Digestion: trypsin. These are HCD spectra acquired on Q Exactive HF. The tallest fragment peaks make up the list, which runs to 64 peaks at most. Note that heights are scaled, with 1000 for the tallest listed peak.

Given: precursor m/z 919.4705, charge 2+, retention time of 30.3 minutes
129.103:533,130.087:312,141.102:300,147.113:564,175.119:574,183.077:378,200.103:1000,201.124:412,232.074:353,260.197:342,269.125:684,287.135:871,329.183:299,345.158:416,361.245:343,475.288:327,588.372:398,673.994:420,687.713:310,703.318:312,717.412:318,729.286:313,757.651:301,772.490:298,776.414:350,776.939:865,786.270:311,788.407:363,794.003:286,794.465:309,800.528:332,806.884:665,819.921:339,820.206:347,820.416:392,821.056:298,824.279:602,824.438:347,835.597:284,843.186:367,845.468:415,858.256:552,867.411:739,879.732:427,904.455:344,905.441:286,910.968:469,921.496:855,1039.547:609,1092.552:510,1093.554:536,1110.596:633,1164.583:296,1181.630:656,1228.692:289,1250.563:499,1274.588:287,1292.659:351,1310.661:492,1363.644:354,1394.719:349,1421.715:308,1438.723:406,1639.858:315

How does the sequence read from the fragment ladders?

For the precursor at m/z 919.4705 in charge state 2+, the neutral mass is 1836.926 Da.

y ladder (C-terminus first), start = water + proton (19.018):
y1 147.113: +128.095 = K
y2 260.197: +113.084 = L/I
y3 361.245: +101.048 = T
y4 475.288: +114.043 = N
y5 588.372: +113.084 = L/I
y6 717.412: +129.040 = E
y7 845.468: +128.056 = Q
y8 1039.547: +194.079 = H(+57.02)
y9 1110.596: +71.049 = A
y10 1181.630: +71.034 = A
y11 1310.661: +129.031 = E
y12 1438.723: +128.062 = Q
Beyond the last y ion, up to the whole peptide (MH+): 399.21 = a gap, not read here

Beginning at a proton (1.007), read the b ions from the N-terminus:
b2 200.103: +199.096 = possibly A + Q
b3 287.135: +87.032 = S
b? 1250.563: +963.428 = a gap, not read here
b? 1363.644: +113.081 = L/I

Given the precursor mass, the b ion at 287.135 and the y ion at 1438.723 break bonds that are 113.08 apart: L/I

What the steps support is <gap 199.096>SLQEAAH(cam)QELNTLK; they leave the rest open. I and L are not distinguished.

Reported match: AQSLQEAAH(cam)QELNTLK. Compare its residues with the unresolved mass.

AQ accounts for the 199.096 gap (calc. 199.096).
Its calculated mass is 1836.933 Da, and the precursor gives 1836.926.

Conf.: high, 90%
Matched peaks:
- 129.103: y(1)-H2O
- 130.087: y(1)-NH3
- 147.113: y(1)
- 183.077: b(2)-NH3
- 200.103: b(2)
- 201.124: int(SL)
- 260.197: y(2)
- 269.125: b(3)-H2O
- 287.135: b(3)
- 329.183: int(QSL)
- 361.245: y(3)
- 475.288: y(4)
- 588.372: y(5)
- 717.412: y(6)
- 776.414: y(13)^2
- 819.921: y(14)^2
- 820.416: y(14)^2+i
- 845.468: y(7)
- 910.968: parent-NH3^2
- 1039.547: y(8)
- 1093.554: y(9)-NH3
- 1110.596: y(9)
- 1164.583: y(10)-NH3
- 1181.630: y(10)
- 1250.563: b(11)
- 1292.659: y(11)-H2O
- 1310.661: y(11)
- 1363.644: b(12)
- 1421.715: y(12)-NH3
- 1438.723: y(12)